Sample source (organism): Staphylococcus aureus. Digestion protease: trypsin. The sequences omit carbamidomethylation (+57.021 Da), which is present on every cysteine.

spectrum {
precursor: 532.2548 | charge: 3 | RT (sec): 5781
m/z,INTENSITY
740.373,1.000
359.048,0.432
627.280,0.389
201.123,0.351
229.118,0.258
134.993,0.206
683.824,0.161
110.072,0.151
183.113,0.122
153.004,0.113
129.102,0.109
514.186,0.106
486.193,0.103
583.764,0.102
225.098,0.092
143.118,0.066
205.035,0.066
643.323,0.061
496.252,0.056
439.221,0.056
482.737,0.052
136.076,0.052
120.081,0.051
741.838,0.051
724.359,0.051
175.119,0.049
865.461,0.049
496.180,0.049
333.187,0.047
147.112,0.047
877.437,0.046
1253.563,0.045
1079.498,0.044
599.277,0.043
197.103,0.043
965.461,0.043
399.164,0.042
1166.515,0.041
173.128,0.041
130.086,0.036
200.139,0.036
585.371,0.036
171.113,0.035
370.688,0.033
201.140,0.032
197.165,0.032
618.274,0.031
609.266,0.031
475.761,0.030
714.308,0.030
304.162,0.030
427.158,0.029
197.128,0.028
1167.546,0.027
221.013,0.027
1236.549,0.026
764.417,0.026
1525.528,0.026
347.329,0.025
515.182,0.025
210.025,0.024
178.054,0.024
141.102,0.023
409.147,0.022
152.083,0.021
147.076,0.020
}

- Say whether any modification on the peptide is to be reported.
  None.

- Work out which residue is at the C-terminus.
  Arginine (R).

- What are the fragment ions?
  y1 +R 175.119 | y3 +TG 333.187 | y4 +Y 496.252 | y5 +F 643.323 | y6 +P 740.373 | y6(2+) 370.688 | y7 +H 877.437 | y7(2+) 439.221 | y8(2+) +S 482.737 | y9 +D 1079.498 | y10 +S 1166.515 | y10(2+) 583.764 | y11 +S 1253.563 | y11(2+) 627.280 | y12(2+) +I 683.824 | b2 +LD 229.118 | y11-H2O(2+) 618.274 | a2 201.123 | SH-CO internal 197.103 | SH internal 225.098 | SDSH internal 427.158 | imm(H) 110.072 | imm(F) 120.081 | imm(Y) 136.076

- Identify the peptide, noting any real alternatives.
  LDISSDSHPFYTGR
Posterior probability: 99%
Alternatives: none close